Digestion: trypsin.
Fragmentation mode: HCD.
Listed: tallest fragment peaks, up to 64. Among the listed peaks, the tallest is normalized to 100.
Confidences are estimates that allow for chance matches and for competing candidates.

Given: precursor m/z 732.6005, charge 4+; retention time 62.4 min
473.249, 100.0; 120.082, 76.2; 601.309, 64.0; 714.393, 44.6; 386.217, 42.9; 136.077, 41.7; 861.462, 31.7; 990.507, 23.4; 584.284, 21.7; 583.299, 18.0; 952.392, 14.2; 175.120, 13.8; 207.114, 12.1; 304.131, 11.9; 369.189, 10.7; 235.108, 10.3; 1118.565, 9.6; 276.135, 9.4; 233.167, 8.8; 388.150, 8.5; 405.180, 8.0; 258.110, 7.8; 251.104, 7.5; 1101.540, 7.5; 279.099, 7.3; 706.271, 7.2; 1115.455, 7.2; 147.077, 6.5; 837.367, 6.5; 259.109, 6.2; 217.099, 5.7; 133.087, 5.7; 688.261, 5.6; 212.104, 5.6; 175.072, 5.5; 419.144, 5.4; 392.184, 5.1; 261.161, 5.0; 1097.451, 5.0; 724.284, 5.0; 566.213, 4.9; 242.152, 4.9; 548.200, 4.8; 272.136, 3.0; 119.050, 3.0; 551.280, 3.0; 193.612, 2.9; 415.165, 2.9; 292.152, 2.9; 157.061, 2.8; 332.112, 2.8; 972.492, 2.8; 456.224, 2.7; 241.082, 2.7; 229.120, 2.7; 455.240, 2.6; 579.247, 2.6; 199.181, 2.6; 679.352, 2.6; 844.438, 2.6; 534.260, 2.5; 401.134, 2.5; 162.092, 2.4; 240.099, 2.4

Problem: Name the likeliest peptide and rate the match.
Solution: SSEDFSAIDYLLFSSFQEFLQSPNR
Confidence in the match: secure
Not ruled out: none in contention

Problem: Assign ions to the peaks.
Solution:
120.082 immonium F
136.077 immonium Y
147.077 a2
157.061 b2-H2O
175.072 b2
175.120 y1
193.612 y3²⁺
207.114 FS-CO internal
212.104 PN internal
217.099 FS-H2O internal
229.120 ID internal
233.167 LF-CO internal
235.108 FS internal
240.099 QE-H2O internal
242.152 LQ internal
251.104 DY-CO internal
258.110 QE internal
261.161 LF internal
272.136 y2-NH3
276.135 FQ internal
279.099 DY internal
292.152 y5-H2O²⁺
332.112 SED internal
369.189 y3-NH3
386.217 y3
392.184 IDY internal
401.134 b4-H2O
405.180 FQE internal
419.144 b4
455.240 y4-H2O
456.224 y4-NH3
473.249 y4
548.200 b5-H2O
566.213 b5
583.299 y5-H2O
584.284 y5-NH3
601.309 y5
706.271 b7-H2O
714.393 y6
724.284 b7
837.367 b8
844.438 y7-NH3
861.462 y7
952.392 b9
972.492 y8-H2O
990.507 y8
1097.451 b10-H2O
1101.540 y9-NH3
1115.455 b10
1118.565 y9

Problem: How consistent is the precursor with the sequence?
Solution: Theoretical m/z 732.5988; mass error +2.3 ppm.

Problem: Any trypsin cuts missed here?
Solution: No, none.

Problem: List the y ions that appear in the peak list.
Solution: y1, y3, y4, y5, y6, y7, y8 and y9.